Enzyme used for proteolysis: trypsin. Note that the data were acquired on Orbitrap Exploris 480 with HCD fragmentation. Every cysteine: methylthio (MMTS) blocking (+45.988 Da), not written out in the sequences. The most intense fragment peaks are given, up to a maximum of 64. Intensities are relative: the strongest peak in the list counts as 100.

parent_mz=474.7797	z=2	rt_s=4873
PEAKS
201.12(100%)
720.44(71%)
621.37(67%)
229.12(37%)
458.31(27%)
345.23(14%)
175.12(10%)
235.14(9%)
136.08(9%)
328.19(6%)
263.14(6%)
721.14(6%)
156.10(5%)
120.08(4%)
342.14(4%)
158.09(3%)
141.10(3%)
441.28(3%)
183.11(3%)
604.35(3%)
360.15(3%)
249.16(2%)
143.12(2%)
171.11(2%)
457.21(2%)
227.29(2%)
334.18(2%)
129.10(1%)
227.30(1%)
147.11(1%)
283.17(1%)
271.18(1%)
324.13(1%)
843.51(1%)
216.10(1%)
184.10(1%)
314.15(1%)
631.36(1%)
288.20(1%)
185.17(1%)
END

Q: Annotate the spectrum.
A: 175.12: y1, 458.31: y4, 621.37: y5, 720.44: y6, 229.12: b2, 328.19: b3, 158.09: y1-NH3, 441.28: y4-NH3, 604.35: y5-NH3, 201.12: a2, 235.14: internal VY-CO, 263.14: internal VY, 334.18: internal VYA, 136.08: imm Y

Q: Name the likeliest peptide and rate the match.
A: DLVYAIVR
Reliability: 90%

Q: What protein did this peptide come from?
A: Pentatricopeptide repeat-containing protein At4g35850, mitochondrial (At4g35850, Q8VYR5), residues 163 to 170 (other genes whose proteins hold it: 2).

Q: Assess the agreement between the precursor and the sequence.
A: Error in ppm: +0.9 (calculated m/z 474.7793).

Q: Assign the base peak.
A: m/z 201.12: a2, the first 2 residues (DL), charge 1+, minus CO.